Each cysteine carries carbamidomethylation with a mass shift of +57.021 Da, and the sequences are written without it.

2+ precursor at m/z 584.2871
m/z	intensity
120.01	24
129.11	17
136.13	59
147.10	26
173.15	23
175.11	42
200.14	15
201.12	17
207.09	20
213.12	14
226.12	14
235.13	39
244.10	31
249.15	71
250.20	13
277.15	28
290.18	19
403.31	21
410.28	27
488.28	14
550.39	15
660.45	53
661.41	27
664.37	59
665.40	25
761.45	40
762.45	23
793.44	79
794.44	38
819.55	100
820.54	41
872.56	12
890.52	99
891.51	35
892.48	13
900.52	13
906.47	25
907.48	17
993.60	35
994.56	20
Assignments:
y2: 290.18
y3: 403.31
y4: 550.39
y5: 664.37
y6: 793.44
y7: 906.47
y8: 993.60
y8-H2O++: 488.28
b3-H2O: 244.10
a2: 147.10
y1 or b2: 175.11
imm F: 120.01
y5 iso1: 665.40
y6 iso1: 794.44
y7 iso1: 907.48
y8 iso1: 994.56
Candidates: {"SSSLENFLDR": "99%"}
Formula: C49H78N14O19
Precursor mass error: +2.5 ppm
Protein: Histidine kinase (Nmar_0556, A9A239)
Position in protein: 57-66
Species: Nitrosopumilus maritimus
Neutral mass: 1166.560 Da
Order taken from the database: D9-R10

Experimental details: Biological source: Nitrosopumilus maritimus SCM1. Conditions of this sample: strain: SCM1; material: whole cells; medium: trace metal clean medium with 1 mM ammonia. Digestion: trypsin. Source instrument: Orbitrap Fusion. The fragment scans are low resolution (about ±0.5 m/z).